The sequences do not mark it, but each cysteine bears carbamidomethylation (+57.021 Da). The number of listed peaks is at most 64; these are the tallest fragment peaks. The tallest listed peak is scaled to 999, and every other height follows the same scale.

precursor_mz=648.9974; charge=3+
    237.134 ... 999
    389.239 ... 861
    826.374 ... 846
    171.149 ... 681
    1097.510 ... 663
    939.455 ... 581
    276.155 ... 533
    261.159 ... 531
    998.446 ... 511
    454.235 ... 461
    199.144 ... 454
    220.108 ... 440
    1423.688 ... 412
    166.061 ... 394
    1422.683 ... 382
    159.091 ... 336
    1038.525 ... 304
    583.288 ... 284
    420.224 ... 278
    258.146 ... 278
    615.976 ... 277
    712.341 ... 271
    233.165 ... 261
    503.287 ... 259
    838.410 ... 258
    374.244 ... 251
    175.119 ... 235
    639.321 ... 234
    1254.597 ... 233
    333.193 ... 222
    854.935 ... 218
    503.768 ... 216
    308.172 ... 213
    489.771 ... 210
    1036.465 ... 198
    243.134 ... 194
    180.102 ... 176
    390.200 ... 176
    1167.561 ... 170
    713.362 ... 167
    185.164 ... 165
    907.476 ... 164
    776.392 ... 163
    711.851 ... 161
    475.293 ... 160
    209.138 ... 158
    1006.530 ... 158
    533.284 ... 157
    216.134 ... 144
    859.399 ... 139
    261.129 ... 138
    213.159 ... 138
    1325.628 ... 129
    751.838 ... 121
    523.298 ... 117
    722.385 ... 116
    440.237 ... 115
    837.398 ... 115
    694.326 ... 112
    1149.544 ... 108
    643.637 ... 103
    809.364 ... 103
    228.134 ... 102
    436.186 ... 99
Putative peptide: VHASKPASEVINEYSWK [0.99]
Modifications: none; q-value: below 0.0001; Protein: Vesicle transport protein USE1 (USE1, Q9NZ43); Protein positions: 48-64; Species: Homo sapiens
Peak labels: b2 237.13, y6 826.37, y7 939.46, b9^2 454.24, y12 isotope 1423.69, y12 1422.68, imm(W) 159.09, y8 1038.53, y4 583.29, y3 420.22, y16^3 615.98, y10 1254.60, y2 333.19, y15^2 854.94, b10^2 503.77, b3 308.17, y9 1167.56, y12^2 711.85, a2 209.14, b10 1006.53, y11 1325.63, b5 523.30, y5-H2O 694.33, y9-H2O 1149.54

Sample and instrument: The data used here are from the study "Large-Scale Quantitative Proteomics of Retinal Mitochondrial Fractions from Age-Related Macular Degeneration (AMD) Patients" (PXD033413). The sample material stems from Homo sapiens. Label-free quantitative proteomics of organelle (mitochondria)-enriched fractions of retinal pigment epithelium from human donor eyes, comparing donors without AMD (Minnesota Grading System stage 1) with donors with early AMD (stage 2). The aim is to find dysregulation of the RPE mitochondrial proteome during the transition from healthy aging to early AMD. Sample details: material: retinal pigment epithelium, organelle-enriched fraction; clinical group: early AMD (Minnesota Grading System stage 2). Digestion was done with trypsin. Recorded on Orbitrap Fusion Lumos.